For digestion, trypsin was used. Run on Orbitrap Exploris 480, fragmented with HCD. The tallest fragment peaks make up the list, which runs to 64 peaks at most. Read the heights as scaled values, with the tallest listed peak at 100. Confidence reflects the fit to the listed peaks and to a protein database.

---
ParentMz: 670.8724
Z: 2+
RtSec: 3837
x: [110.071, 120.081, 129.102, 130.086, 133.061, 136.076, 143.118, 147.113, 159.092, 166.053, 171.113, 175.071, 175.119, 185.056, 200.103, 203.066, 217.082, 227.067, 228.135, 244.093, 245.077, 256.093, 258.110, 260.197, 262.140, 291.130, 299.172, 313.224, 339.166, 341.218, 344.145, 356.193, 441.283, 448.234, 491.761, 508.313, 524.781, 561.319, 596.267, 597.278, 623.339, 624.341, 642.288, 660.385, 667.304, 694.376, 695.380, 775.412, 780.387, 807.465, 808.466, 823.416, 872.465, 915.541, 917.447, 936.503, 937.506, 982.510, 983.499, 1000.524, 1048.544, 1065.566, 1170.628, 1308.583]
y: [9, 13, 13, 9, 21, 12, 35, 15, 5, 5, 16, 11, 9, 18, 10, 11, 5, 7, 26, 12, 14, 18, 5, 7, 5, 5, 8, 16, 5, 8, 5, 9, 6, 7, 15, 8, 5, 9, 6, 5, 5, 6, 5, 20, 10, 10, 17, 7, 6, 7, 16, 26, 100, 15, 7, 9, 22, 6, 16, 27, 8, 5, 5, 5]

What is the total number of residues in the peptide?
A total of 12 residues.

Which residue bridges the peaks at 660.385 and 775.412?
A gap of 115.027 fits aspartate (D), residue mass 115.027.

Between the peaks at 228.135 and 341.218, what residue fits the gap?
The gap amounts to 113.083; the matching residue is leucine or isoleucine (L/I) at residue mass 113.084.

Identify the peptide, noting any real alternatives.
1. GLGIQPDVLIC[+57.0215]R | very high, 99%

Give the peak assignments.
143.118 = a2 | 171.113 = b2 | 175.119 = y1 | 228.135 = b3 | 299.172 = GIQ internal | 313.224 = a4 | 341.218 = b4 | 448.234 = y3 | 491.761 = y8-H2O++ | 561.319 = y4 | 660.385 = y5 | 775.412 = y6 | 872.465 = y7 | 982.510 = y8-H2O | 983.499 = y8-NH3 | 1000.524 = y8 | 1170.628 = y10
Apparently also in the isolation window: DSAQELADTFIK, charge 2, m/z 669.33; its peaks: 147.113 = y1 | 203.066 = b2 | 260.197 = y2 | 508.313 = y4 | 623.339 = y5 | 694.376 = y6 | 807.465 = y7 | 936.503 = y8